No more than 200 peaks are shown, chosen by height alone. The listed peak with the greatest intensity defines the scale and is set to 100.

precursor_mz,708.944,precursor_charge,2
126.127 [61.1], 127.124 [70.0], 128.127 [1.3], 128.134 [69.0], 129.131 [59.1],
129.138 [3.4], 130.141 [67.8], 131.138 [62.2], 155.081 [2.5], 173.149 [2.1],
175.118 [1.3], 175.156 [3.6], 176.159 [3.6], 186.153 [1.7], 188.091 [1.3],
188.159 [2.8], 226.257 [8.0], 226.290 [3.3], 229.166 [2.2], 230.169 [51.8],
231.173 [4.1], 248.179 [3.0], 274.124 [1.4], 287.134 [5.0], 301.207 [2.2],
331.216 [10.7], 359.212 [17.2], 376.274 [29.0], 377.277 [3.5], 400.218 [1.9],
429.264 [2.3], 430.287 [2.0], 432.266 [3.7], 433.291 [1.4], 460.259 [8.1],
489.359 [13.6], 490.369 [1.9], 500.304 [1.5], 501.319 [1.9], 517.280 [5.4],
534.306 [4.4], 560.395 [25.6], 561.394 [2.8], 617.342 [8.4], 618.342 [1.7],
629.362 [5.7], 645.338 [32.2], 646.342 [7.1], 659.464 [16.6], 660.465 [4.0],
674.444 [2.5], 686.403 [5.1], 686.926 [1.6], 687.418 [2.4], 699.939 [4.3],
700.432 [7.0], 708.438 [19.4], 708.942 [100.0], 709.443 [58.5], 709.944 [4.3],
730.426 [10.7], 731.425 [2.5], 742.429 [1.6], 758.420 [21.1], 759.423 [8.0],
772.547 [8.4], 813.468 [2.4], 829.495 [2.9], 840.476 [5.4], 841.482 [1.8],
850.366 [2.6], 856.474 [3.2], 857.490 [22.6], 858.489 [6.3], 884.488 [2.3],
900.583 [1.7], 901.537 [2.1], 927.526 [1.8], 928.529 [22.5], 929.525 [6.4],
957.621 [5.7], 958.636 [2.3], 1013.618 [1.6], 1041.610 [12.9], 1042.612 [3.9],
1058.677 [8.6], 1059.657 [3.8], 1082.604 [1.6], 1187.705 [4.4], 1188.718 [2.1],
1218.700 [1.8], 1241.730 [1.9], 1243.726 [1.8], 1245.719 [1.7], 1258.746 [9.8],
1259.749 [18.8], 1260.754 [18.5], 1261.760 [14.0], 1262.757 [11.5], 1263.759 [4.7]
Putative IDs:
1. [TMT6plex]-ETGQIVAIK[TMT6plex], probability 0.90
2. [TMT6plex]-ETGQLVALK[TMT6plex], probability 0.05
The I/L forms fit the peaks equally well.
Modifications: a TMT 6/10/11-plex tag on the N-terminus and a TMT 6/10/11-plex tag on K9 | Molecular formula: C58[13C]8H115N13[15N]2O18 | Monoisotopic mass: 1415.8754 Da | Backbone bonds with an ion: 8 of 8 | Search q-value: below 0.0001 | Neutral mass: 1415.873 Da | Order not fixed by the main ion series: none
Interpreted peaks for the leading candidate: reporter ion (126.127), reporter ion (127.124), reporter ion (128.127), reporter ion (128.134), reporter ion (129.131), reporter ion (129.138), reporter ion (130.141), reporter ion (131.138), cleaved tag (230.169), cleaved tag iso1 (231.173), internal-TGQ (287.134), a1 (331.216), b1 (359.212), y1 (376.274), y1 iso1 (377.277), internal-TGQI (400.218), a2 (432.266), b2 (460.259), y2 (489.359), b3 (517.280), y3 (560.395), y3 iso1 (561.394), a4 (617.342), a4 iso1 (618.342), b4 (645.338), b4 iso1 (646.342), y4 (659.464), y4 iso1 (660.465), precursor-H2O²⁺ (699.939), precursor-NH3²⁺ (700.432), precursor²⁺ (708.942), precursor²⁺ iso1 (709.443), precursor²⁺ iso2 (709.944), a5 (730.426), a5 iso1 (731.425), b5 (758.420), b5 iso1 (759.423), y5 (772.547), a6 (829.495), b6 (857.490), b6 iso1 (858.489), b7 (928.529), b7 iso1 (929.525), y7 (957.621), a8 (1013.618), b8 (1041.610), b8 iso1 (1042.612), y8 (1058.677)

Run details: Sample organism: Homo sapiens. Recorded for this sample: strain: SaOS-2; material: osteosarcoma cells; tmt mix: MST4 overexpression and empty vector control, three replicates each. Protease for the digest: trypsin. MS/MS on Orbitrap Fusion, fragmentation by HCD.